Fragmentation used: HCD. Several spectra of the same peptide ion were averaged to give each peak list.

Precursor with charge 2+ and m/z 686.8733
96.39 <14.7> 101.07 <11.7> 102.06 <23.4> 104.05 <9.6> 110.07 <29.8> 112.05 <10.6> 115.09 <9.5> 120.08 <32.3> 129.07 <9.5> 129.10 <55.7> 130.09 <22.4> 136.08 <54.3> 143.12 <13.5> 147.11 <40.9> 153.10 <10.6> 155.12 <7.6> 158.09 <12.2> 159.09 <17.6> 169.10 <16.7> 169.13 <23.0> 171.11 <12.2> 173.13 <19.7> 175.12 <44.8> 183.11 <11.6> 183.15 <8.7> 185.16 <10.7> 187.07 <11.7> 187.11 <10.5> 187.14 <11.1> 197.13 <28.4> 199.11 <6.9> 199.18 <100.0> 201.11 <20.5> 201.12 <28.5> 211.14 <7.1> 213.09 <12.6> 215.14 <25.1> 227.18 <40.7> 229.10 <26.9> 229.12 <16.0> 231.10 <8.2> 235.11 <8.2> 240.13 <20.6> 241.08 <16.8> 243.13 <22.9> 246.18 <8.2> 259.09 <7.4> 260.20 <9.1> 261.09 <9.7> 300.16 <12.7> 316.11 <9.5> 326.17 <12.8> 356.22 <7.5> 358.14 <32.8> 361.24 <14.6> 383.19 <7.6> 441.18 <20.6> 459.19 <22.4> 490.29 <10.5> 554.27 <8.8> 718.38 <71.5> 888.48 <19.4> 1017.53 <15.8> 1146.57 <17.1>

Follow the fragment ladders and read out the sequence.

With m/z 686.8733 and charge 2+, the precursor has a neutral mass of 1371.732 Da.

In the y series, reading runs from the C-terminus and begins at water plus a proton (19.018):
y1 147.11: +128.09 = K
y2 260.20: +113.09 = L/I
y3 361.24: +101.04 = T
y4 490.29: +129.05 = E
y6 718.38: +228.09 = a gap that may be M + P, or N + N (this step gives no order)
y8 888.48: +170.10 = a gap that may be A + V, or G + L/I (this step gives no order)
y9 1017.53: +129.05 = E
y10 1146.57: +129.04 = E
The whole peptide (MH+) lies 226.17 above the last y ion, matching maybe L/I + L/I

b ladder as read from the N-terminus, with a proton (1.007) as the base:
b2 227.18: +226.17 = maybe L/I + L/I
b3 356.22: +129.04 = E

From these steps alone: <226.17>EE<170.10><228.09>ETLK. Leu and Ile weigh the same, so both are written L.

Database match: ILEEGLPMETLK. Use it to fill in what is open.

The gap of 226.17 is IL, calculated 226.168.
The gap of 170.10 is GL, calculated 170.106.
The gap of 228.09 is PM, calculated 228.093.
Peptide mass: 1371.732 Da (calculated).

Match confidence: 99%
Peaks accounted for: y1 (147.11) | y2 (260.20) | y3 (361.24) | y4 (490.29) | y6 (718.38) | y8 (888.48) | y9 (1017.53) | y10 (1146.57) | b2 (227.18) | b3 (356.22) | y1-H2O (129.10) | y1-NH3 (130.09) | a2 (199.18) | internal EGL (300.16) | internal EEG (316.11) | internal PME (358.14) | internal PMET (459.19) | imm. E (102.06) | imm. M (104.05)